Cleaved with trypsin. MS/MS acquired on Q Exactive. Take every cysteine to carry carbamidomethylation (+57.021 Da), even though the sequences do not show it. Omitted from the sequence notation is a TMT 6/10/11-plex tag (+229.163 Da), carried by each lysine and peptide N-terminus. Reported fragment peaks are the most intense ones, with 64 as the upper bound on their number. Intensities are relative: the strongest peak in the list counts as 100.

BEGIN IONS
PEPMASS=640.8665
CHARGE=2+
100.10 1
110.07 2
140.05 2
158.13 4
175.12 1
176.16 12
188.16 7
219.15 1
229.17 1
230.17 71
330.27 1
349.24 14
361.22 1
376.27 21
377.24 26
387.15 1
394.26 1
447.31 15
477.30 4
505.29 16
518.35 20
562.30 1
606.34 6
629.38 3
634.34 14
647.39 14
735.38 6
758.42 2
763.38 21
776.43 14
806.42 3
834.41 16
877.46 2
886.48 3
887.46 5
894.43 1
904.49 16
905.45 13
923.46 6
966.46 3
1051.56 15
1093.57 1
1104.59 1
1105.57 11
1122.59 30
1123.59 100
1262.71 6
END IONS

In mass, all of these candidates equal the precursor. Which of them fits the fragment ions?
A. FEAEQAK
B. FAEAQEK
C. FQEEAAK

Option: C; peptide: FQEEAAK. Matched b and y ion counts: 6 for A, 4 for B and 12 for C.

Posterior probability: 0.99
Fragment matches:
* 230.17 = whole tag
* 377.24 = b1
* 763.38 = b4
* 376.27 = y1
* 518.35 = y3
* 904.49 = y6
* 505.29 = b2
* 834.41 = b5
* 447.31 = y2
* 776.43 = y5
* 634.34 = b3
* 647.39 = y4
* 349.24 = a1
* 905.45 = b6
* 606.34 = a3
* 735.38 = a4
* 887.46 = y6-17
* 477.30 = a2
* 886.48 = y6-18
* 629.38 = y4-18
* 806.42 = a5
* 758.42 = y5-18
* 877.46 = a6
* 387.15 = QEE internal